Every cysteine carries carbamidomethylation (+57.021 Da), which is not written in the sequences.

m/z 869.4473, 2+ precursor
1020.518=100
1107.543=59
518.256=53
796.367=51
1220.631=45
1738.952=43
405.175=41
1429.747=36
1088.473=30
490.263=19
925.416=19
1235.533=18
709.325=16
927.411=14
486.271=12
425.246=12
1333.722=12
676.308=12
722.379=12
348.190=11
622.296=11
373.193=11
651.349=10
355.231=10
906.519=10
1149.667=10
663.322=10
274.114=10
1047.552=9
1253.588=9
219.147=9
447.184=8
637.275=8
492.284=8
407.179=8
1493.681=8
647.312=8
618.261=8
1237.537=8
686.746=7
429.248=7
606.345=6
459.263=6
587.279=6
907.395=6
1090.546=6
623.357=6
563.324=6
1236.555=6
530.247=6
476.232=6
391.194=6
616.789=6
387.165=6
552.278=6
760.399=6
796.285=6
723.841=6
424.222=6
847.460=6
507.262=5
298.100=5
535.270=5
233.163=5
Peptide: FEQLLSPYLQGEASR
Reliability: fairly high, 90%
Other contenders: none
Modifications: none; Formula: C78H120N20O25; Calculated mass: 1736.8733 Da; Precursor error: +3.9 ppm; Matched intensity: 36%; Bonds covered: 6 of 14; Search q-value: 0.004; Taxon: Mus musculus; Measured neutral mass: 1736.880 Da; Stretches of unproven order: F1-Q3, P7-Y8, Q10-R15
Peak assignments:
m/z 1020.52: y9
m/z 1107.54: y10
m/z 518.26: b4
m/z 1220.63: y11
m/z 405.18: b3
m/z 1333.72: y12
m/z 722.38: y13-H2O++
m/z 647.31: y6
m/z 387.17: b3-H2O
m/z 760.40: y7

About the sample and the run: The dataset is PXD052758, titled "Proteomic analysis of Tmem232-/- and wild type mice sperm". organism=Mus musculus. Recorded for this sample: material: sperm from caudal epididymis; time: 8 weeks old; multiplexed genotypes: Tmem232 knockout and wild type. The protease here was trypsin. Run on timsTOF Pro. These are deconvoluted peaks, so an ion of higher charge, the precursor included, can appear at its 1+ m/z.